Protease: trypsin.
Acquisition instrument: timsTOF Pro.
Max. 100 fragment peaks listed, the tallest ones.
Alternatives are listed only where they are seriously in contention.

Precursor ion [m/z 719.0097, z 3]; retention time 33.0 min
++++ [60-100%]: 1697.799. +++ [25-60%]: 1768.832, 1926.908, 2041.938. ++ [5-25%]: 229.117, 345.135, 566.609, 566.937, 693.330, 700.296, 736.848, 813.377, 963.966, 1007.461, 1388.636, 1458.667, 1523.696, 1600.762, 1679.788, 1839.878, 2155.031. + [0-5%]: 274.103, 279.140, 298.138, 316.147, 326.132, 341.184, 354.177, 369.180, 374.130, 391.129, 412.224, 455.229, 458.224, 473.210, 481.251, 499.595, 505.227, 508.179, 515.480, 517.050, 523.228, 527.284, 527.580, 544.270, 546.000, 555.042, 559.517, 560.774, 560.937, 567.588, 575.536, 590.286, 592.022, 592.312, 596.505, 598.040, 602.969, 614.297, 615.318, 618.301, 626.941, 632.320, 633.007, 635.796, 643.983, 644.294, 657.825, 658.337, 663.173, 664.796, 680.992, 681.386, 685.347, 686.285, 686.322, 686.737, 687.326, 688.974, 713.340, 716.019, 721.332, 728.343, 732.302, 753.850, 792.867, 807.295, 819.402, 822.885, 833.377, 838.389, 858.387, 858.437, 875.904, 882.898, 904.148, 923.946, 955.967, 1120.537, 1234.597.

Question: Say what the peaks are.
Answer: 700.296 (y5), 813.377 (y6), 1007.461 (y8), 1120.537 (y9), 560.774 (y9^2), 1234.597 (y10), 686.322 (y11^2), 736.848 (y12^2), 1600.762 (y13), 1697.799 (y14), 1768.832 (y15), 1839.878 (y16), 1926.908 (y17), 963.966 (y17^2), 2041.938 (y18), 229.117 (b2), 316.147 (b3), 458.224 (b5), 728.343 (y12-17^2), 1679.788 (y14-18), 875.904 (y15-18^2), 298.138 (b3-18), 369.180 (b4-18), 713.340 (precursor-17^3), 2155.031 (precursor), 274.103 (internal DSA), 391.129 (internal C(+57.02)ET)

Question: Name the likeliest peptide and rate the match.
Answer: LDSAAPQTHNLGHIC(+57.02)ETYK
Assignment confidence: high
Lower-ranked matches: none

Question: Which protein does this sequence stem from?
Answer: Extracellular matrix protein 1 isoform X1 (LOC106593883, A0ABM3EV33, Salmo salar), residues 423 to 441 (other genes whose proteins hold it: 2).

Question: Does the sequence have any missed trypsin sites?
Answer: Missed sites: 0.

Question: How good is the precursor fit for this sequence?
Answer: The calculated m/z is 719.0127, so the error is -4.2 ppm.

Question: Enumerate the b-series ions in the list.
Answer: b2, b3 and b5.